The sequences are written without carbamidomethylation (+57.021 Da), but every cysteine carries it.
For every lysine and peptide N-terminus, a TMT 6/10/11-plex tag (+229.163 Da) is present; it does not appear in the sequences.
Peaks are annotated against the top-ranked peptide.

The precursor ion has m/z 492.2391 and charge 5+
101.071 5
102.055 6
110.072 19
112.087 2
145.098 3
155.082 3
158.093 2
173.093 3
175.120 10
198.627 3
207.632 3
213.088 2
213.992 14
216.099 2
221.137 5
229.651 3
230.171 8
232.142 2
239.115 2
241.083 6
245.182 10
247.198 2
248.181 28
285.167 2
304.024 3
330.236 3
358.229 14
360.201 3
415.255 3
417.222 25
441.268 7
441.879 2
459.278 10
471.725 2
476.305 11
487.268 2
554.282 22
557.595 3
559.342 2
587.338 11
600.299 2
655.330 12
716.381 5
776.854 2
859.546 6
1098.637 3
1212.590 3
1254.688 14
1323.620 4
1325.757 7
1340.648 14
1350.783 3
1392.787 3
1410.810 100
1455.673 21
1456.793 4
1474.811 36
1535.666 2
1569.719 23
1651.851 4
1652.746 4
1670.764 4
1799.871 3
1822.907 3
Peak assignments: 175.120 = y1; 232.142 = y2; 360.201 = y3; 417.222 = y4; 554.282 = y5; 655.330 = y6; 471.725 = y9++; 1212.590 = y11; 1340.648 = y12; 1455.673 = y13; 1569.719 = y14; 1670.764 = y15; 557.595 = y15+++; 358.229 = b1; 459.278 = b2; 587.338 = b3; 716.381 = b4; 158.093 = y1-NH3; 1323.620 = y12-NH3; 776.854 = y14-NH3++; 1652.746 = y15-H2O; 441.268 = b2-H2O; 330.236 = a1; 559.342 = a3; 145.098 = internal AT-CO; 155.082 = internal AT-H2O; 173.093 = internal AT; 216.099 = internal TN; 239.115 = internal TH; 101.071 = imm. Q; 102.055 = imm. E; 110.072 = imm. H; 112.087 = imm. R-NH3; 230.171 = tag ion
First choice: QTQEATNDQNRGTETHGQGR
Estimated confidence: 0.99
PTMs: only the fixed ones | Chemical formula: C93[13C]4H158N35[15N]O39 | Calculated monoisotopic mass: 2456.1591 Da | Explained intensity: 47% | Backbone bonds with an ion: 16 of 19 | Measured neutral mass: 2456.159 Da

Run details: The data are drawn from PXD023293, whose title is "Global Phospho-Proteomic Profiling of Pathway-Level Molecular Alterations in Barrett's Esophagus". The sample was taken from Homo sapiens. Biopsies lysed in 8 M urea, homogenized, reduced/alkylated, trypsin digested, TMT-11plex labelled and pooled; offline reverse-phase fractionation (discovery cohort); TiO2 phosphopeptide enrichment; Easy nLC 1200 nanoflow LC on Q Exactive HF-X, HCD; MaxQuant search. The sample: material: esophageal biopsy; multiplexed: Barrett's esophagus, paired adjacent normal and non-Barrett's control biopsies. Cleaved with trypsin. For these measurements the instrument was Q Exactive HF-X. Charge deconvolution was applied to those fragments whose charge was readable.